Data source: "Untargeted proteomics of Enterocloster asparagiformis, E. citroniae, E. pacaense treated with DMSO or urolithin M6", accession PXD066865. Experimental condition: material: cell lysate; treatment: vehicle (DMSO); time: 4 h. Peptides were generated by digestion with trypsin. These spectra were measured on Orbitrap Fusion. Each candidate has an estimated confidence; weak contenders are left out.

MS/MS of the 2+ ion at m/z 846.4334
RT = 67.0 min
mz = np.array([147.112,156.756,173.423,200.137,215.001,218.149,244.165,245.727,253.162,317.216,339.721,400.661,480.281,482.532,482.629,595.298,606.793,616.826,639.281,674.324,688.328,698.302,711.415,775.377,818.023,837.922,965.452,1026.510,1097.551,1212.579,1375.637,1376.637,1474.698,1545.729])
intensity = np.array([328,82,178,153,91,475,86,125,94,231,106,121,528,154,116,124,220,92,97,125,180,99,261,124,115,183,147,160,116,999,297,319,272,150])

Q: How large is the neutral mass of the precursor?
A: 1690.852 Da [(m/z − 1.00728) × 2].

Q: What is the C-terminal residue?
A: Lysine (K).

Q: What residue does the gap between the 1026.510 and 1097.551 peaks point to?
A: The match is alanine (A): gap 71.041, residue mass 71.037.

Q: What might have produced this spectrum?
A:
1. IRENVVGEEADYVAK (99%)

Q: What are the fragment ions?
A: {"y1": 147.112, "y2-H2O": 200.137, "y2": 218.149, "b2-NH3": 253.162, "y3": 317.216, "y4": 480.281, "y5": 595.298, "b11²⁺": 606.793, "b12²⁺": 688.328, "b6": 711.415, "prec-NH3²⁺": 837.922, "b9": 1026.510, "b10": 1097.551, "b11": 1212.579, "b12": 1375.637, "b12 13C": 1376.637, "b13": 1474.698, "b14": 1545.729}

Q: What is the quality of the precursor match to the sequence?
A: A theoretical m/z of 846.4336 puts the error at -0.2 ppm.